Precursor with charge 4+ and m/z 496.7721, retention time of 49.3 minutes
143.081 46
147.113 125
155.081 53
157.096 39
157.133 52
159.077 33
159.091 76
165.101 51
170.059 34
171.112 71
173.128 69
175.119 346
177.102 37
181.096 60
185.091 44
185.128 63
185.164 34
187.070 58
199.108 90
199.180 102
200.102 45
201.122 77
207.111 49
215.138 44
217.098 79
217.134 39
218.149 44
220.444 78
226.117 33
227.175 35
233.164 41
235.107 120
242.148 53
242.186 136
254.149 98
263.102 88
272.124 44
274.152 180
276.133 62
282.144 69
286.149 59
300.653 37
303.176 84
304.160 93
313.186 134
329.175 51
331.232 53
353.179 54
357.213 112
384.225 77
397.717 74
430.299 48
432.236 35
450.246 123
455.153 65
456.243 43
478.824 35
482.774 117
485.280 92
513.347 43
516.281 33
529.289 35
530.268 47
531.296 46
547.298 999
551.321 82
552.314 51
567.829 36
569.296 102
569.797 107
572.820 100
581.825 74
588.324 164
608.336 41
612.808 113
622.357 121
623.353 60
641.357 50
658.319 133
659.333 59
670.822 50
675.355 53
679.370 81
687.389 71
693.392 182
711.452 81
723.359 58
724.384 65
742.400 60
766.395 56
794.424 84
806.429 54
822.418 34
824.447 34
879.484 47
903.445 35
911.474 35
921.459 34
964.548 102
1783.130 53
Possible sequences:
1. LKDPEKGPVPTFQPFQR: high, 99%
Monoisotopic mass: 1983.0578 Da; Precursor mass error: +0.8 ppm; Explained intensity: 39%; Protein: Negative elongation factor E (NELFE, P18615); Measured neutral mass: 1983.059 Da; Stretches of unproven order: L1-K2, P4-V9
What each peak is: 175.119 (y1); 242.186 (b2); 254.149 (internal GPV); 274.152 (y4^2); 286.149 (y2-NH3); 303.176 (y2); 357.213 (b3); 450.246 (y3); 482.774 (b9^2); 529.289 (y4-H2O); 530.268 (y4-NH3); 531.296 (b10^2); 547.298 (y4); 572.820 (b11-H2O^2); 581.825 (b11^2); 608.336 (internal PEKGPV); 658.319 (y5-NH3); 675.355 (y5); 693.392 (b6-H2O); 822.418 (y6); 964.548 (b9)
Looks chimeric with: FDSPESHVGVAWR [z=3] - 263.102 (b2); 432.236 (y3); 588.324 (y5); 687.389 (y6); 824.447 (y7)

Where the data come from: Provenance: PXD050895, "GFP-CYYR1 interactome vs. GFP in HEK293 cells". Sampled organism(s): Homo sapiens. Sample details: strain: HEK293; material: cell lysate; extract: GFP-Trap affinity pull-down. For digestion, trypsin was used. For these measurements the instrument was Q Exactive HF-X and fragmentation was done by HCD.